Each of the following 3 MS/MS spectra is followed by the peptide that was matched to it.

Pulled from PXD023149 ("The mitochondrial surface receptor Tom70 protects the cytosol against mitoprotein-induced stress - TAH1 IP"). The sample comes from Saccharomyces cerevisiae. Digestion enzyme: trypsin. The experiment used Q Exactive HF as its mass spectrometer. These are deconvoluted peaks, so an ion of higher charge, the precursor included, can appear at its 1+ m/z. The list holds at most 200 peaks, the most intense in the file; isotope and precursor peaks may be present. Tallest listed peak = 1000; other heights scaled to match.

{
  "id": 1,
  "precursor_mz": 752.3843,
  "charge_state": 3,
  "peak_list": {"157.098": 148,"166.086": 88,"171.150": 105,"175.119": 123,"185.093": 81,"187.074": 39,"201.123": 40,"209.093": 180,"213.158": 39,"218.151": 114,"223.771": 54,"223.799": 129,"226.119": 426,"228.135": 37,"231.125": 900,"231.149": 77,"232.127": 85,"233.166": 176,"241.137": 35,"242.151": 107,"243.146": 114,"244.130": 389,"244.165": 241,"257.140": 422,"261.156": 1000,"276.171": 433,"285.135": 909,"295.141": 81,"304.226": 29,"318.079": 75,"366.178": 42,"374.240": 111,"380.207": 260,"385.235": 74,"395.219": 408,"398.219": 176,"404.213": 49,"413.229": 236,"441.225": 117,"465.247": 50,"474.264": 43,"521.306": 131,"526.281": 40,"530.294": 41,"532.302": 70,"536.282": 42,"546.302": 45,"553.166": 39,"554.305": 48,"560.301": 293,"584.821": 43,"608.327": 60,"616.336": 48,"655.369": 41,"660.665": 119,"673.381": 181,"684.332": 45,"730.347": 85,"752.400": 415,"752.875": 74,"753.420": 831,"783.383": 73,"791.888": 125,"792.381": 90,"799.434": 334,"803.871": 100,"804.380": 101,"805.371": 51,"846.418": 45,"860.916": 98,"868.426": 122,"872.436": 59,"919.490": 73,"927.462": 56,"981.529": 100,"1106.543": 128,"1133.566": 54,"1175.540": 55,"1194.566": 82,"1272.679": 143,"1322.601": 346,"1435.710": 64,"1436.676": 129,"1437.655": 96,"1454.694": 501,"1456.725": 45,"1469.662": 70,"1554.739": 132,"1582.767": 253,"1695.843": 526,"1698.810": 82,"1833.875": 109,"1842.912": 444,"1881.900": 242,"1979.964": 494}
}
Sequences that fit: {"FKHFIQGGSFGNREEFINK": "very high, 99%"}
Theoretical neutral mass: 2254.1283 Da
Precursor mass error: +1.2 ppm
Explained intensity: 51%
Explained peaks: y2 = 261.16, y3 = 374.24, y4 = 521.31, y9 = 1106.54, y13 = 1454.69, y14 = 1582.77, y14²⁺ = 791.89, y15 = 1695.84, y16 = 1842.91, y17 = 1979.96, y17³⁺ = 660.67, b2 = 276.17, b3 = 413.23, b4 = 560.30, b5 = 673.38, b16 = 1881.90, y2-H2O = 243.15, y2-NH3 = 244.13, y13-H2O = 1436.68, y13-NH3 = 1437.66, y14-NH3²⁺ = 783.38, b3-H2O = 395.22, b5-H2O = 655.37, a3 = 385.24, a4 = 532.30, int(IN) = 228.14, int(IQ) = 242.15, int(HF-CO) = 257.14, int(HF) = 285.14, int(HFI) = 398.22

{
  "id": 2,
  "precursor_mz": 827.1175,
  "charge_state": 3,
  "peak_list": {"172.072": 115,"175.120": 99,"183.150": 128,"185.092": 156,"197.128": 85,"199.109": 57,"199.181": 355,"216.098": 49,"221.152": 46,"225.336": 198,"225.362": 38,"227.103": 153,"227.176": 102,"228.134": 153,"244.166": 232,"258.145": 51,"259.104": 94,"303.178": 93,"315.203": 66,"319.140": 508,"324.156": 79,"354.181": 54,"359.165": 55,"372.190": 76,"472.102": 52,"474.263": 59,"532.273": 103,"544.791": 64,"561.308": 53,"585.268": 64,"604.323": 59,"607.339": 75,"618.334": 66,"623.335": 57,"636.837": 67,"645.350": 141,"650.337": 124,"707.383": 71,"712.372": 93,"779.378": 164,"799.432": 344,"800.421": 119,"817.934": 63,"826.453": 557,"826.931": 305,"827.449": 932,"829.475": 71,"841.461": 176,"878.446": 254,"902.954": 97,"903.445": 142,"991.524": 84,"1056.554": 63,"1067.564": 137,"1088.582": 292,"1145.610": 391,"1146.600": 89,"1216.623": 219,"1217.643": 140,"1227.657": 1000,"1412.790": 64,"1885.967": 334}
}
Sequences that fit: {"LNKKEEVPEPVAGPIVESSVTEK": "high, 90%"}
Theoretical neutral mass: 2478.3217 Da
Precursor mass error: +3.6 ppm
Explained intensity: 23%
Explained peaks: y6 = 650.34, y7 = 779.38, y8 = 878.45, y9 = 991.52, y10 = 1088.58, y10²⁺ = 544.79, y11 = 1145.61, y12 = 1216.62, y14 = 1412.79, b2 = 228.13, b7 = 841.46, b9 = 1067.56, y2-H2O = 258.15, b11-H2O²⁺ = 623.34, int(PEP) = 324.16

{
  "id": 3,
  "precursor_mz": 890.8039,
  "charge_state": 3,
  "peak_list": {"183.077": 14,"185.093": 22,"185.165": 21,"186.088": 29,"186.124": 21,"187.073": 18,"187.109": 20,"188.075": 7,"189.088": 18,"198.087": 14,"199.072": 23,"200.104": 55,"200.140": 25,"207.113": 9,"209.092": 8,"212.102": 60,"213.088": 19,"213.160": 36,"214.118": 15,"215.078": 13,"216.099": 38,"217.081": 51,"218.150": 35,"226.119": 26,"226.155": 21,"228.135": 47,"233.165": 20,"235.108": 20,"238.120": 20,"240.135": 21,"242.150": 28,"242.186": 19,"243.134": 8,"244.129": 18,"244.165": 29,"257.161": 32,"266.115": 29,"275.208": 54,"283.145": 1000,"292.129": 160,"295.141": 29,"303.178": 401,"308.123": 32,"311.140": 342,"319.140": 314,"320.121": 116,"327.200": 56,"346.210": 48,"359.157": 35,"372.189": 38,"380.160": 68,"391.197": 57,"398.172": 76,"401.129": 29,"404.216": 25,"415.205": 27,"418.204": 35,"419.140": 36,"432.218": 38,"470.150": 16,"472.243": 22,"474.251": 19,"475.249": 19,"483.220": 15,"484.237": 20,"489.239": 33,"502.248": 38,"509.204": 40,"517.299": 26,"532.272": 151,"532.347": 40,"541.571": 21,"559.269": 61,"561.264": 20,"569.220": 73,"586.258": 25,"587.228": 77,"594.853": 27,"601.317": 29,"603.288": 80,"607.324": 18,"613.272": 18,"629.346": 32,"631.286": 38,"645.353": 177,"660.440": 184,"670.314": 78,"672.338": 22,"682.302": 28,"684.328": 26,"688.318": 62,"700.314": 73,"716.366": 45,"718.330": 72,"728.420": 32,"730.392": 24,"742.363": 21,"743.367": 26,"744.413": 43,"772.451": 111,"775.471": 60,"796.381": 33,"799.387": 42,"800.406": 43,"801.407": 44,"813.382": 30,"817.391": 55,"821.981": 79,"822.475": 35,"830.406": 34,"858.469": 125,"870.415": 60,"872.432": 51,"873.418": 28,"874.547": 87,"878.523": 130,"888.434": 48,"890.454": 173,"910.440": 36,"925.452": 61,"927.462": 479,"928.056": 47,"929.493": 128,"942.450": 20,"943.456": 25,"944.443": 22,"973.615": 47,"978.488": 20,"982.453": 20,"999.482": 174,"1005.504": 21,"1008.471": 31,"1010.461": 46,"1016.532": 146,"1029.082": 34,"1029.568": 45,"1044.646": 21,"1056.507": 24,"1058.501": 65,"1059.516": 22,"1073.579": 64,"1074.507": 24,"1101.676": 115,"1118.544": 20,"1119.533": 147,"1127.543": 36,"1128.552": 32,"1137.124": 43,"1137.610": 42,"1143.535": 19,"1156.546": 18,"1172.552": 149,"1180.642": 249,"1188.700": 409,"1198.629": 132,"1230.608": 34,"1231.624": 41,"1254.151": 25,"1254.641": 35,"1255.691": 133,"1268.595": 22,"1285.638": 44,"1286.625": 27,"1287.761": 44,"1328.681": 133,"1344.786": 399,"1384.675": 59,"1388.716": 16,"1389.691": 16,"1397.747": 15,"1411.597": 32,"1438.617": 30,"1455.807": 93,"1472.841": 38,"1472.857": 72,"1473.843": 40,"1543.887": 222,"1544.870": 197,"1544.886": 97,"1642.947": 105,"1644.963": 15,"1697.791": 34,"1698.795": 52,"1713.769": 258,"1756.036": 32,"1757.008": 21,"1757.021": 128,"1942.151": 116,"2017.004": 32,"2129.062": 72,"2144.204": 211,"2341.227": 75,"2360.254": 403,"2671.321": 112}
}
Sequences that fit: {"YFSESDSVLVAQGVSGAVVDKGSIKK": "very high, 99%"}
Theoretical neutral mass: 2669.3912 Da
Precursor mass error: -0.5 ppm
Explained intensity: 43%
Explained peaks: y2 = 275.21, y5 = 532.35, y6 = 660.44, y7 = 775.47, y8 = 874.55, y9 = 973.62, y10 = 1044.65, y11 = 1101.68, y12 = 1188.70, y12²⁺ = 594.85, y13 = 1287.76, y14 = 1344.79, y15 = 1472.84, y16 = 1543.89, y16²⁺ = 772.45, y17 = 1642.95, y17²⁺ = 821.98, y18 = 1756.04, y18²⁺ = 878.52, y19²⁺ = 928.06, y20 = 1942.15, y21²⁺ = 1029.08, y22 = 2144.20, y23²⁺ = 1137.12, y24 = 2360.25, y24²⁺ = 1180.64, b2 = 311.14, b3 = 398.17, b10 = 1127.54, b17 = 1697.79, y15-NH3 = 1455.81, y15-NH3²⁺ = 728.42, b3-H2O = 380.16, b4-H2O = 509.20, b9-H2O = 1010.46, a2 = 283.15, int(VL-CO) = 185.17, int(QG) = 186.09, int(KG) = 186.12, int(SV) = 187.11, int(SE-CO) = 189.09, int(SGA-H2O) = 198.09, int(SE-H2O) = 199.07, int(AQ) = 200.10, int(FS-CO) = 207.11, int(VL) = 213.16, int(SGA) = 216.10, int(SE) = 217.08, int(GAV) = 228.14, int(FS) = 235.11, int(IK) = 242.19, int(DK) = 244.13, int(QGVS) = 372.19, int(SESD) = 419.14, y17²⁺ 13C = 822.48, b10 13C = 1128.55, y15 13C = 1473.84, y16 13C = 1544.89, b17 13C = 1698.80